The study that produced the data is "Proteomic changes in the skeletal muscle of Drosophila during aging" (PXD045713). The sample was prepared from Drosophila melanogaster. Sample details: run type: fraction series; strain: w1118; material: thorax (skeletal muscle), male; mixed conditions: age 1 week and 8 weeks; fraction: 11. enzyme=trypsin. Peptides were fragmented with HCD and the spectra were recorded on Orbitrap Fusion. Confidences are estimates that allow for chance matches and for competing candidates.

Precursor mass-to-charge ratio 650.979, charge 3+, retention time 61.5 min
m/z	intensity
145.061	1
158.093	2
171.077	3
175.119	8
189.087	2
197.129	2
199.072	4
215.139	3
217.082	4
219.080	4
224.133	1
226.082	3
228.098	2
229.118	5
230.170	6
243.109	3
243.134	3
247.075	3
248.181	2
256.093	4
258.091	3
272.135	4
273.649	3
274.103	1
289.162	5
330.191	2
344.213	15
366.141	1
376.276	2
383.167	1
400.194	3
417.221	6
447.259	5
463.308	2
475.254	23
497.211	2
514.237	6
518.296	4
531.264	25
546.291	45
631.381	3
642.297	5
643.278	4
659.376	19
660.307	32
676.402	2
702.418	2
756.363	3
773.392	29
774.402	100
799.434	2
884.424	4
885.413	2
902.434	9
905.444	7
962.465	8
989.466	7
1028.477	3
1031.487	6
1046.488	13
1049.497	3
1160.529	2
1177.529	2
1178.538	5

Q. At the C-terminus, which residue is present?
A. The residue is arginine (R).

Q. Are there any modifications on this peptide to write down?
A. Yes. Modification(s): a TMT 6/10/11-plex tag on the N-terminus.

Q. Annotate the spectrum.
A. b5 at 774.402 | b3 at 546.291 | y5 at 660.307 | y6 at 773.392 | y4 at 531.264 | b2 at 475.254 | b4 at 659.376 | b1 at 344.213 | y9 at 1046.488 | y7 at 902.434 | b7 at 962.465 | y1 at 175.119 | y8 at 989.466 | b6 at 905.444 | intact tag at 230.170 | y4-NH3 at 514.237 | b8-H2O at 1031.487 | y3 at 417.221 | y2 at 289.162 | a2 at 447.259 | internal LD at 229.118 | y5-H2O at 642.297 | b9 at 1178.538 | a3 at 518.296 | y5-NH3 at 643.278 | y2-NH3 at 272.135 | internal GSE-H2O at 256.093 | internal DM-CO at 219.080 | internal SE at 217.082 | y7-H2O at 884.424 | internal SE-H2O at 199.072 | y9-H2O at 1028.477 | y3-NH3 at 400.194 | internal EL-CO at 215.139 | b8 at 1049.497 | y6-NH3 at 756.363 | internal NQ at 243.109 | internal EL at 243.134 | a4 at 631.381 | internal DM at 247.075 | y10 at 1177.529 | internal SE-CO at 189.087 | y1-NH3 at 158.093 | b9-H2O at 1160.529 | y7-NH3 at 885.413 | internal GSE at 274.103 | internal GS at 145.061

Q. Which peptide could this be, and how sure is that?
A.
1) (tmt)-NMALDMGSELENQNR: 0.99